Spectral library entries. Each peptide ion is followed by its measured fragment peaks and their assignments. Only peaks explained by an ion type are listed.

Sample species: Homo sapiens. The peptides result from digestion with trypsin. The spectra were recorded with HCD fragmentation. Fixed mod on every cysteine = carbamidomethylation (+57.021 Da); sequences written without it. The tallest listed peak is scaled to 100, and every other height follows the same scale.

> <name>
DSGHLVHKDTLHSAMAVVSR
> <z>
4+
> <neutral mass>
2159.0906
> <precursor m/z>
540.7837
mass/charge     rel_int  assignment
===================================
     104.05          19  immonium M
     110.07         100  immonium H
     175.07          38          a2
     175.12          25          y1
     187.14          21 TL-CO internal
     195.09          17 GH internal
     203.07          14          b2
     215.14          18 TL internal
     262.15          22          y2
     361.22          60          y3
     369.15          11          a4
     397.15          17          b4
     447.56          28      b12+++
     460.29          61          y4
     476.57          29      b13+++
     479.25          16        y9++
     500.25          40      b14+++
     510.23          23          b5
     531.33          96          y5
     536.28          23 parent-H2O++++
     536.53          25 parent-NH3++++
     609.30          20          b6
     643.83          13       y12++
     644.33          14 y12++ isotope
     653.35          15      y18+++
     662.37          89          y6
     707.88          20       y13++
     733.40          51          y7
     749.88          13       b14++
     750.38          14 b14++ isotope
     820.44          49          y8
     850.92          12       b16++
//
Chance of being right: 99%

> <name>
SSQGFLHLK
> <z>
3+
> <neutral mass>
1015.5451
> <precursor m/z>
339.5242
mass/charge     rel_int  assignment
===================================
     110.07          50  immonium H
     120.08          59  immonium F
     129.10          52      y1-H2O
     130.09          18      y1-NH3
     147.08         100          a2
     147.11          60          y1
     175.07          64          b2
     177.10          30 GF-CO internal
     205.10          16 GF internal
     251.15          70 LH internal
     260.20          49          y2
     364.24          14 LHL internal
     397.26          84          y3
     510.34          76          y4
     714.43          69          y6
//
Chance of being right: 99%

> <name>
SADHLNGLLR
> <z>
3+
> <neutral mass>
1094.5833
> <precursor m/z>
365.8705
mass/charge     rel_int  assignment
===================================
     110.07          40  immonium H
     131.08          88          a2
     158.09           6      y1-NH3
     159.08          26          b2
     175.12          46          y1
     223.16           7 HL-CO internal
     225.10          18 DH-CO internal
     251.15          11 HL internal
     253.09          77 DH internal
     271.18          12      y2-NH3
     285.16           5 LNG internal
     288.20          68          y2
     324.13          31 ADH internal
     383.17          15          a4
     401.29          12          y3
     403.24          19    y7-NH3++
     411.16          14          b4
     411.75          45        y7++
     437.22           6 ADHL internal
     458.31          46          y4
     460.26          16    y8-H2O++
     460.76          24    y8-NH3++
     469.27          39        y8++
     480.23           6 DHLN internal
     495.78          14    y9-H2O++
     496.27          21    y9-NH3++
     504.79          30        y9++
     524.25           7          b5
     555.33          21      y5-NH3
     572.35         100          y5
     668.41          24      y6-NH3
     685.44          97          y6
     695.31          10          b7
     822.50           3          y7
//
Chance of being right: 99%

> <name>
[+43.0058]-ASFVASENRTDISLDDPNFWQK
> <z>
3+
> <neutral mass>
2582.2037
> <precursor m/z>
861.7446
mass/charge     rel_int  assignment
===================================
     201.12           6 IS internal
     202.08          17          b2
     258.15          12      y2-NH3
     275.17          13          y2
     321.16          12          a3
     331.14          58      b3-H2O
     349.15          93          b3
     448.22          61          b4
     461.25          23          y3
     519.26          22          b5
     581.77           6        y9++
     608.32           6          y4
     819.41         100          y6
     934.44          29          y7
     989.48          13       y16++
    1032.99          44       y17++
    1049.47          50          y8
    1053.00           6   b19-H2O++
    1053.46           7   b19-NH3++
    1059.49           6   y18-H2O++
    1060.01          19   y18-NH3++
    1068.51          87       y18++
    1118.04          33       y19++
    1162.56          15          y9
    1221.55          38         b11
    1235.11           7       y21++
    1235.60          17 y21++ isotope
    1249.60          21         y10
    1250.60          21 y10 isotope
    1317.59          26     b12-NH3
    1334.65          15         b12
    1403.64          12     b13-H2O
    1421.67           6         b13
//
Chance of being right: 99%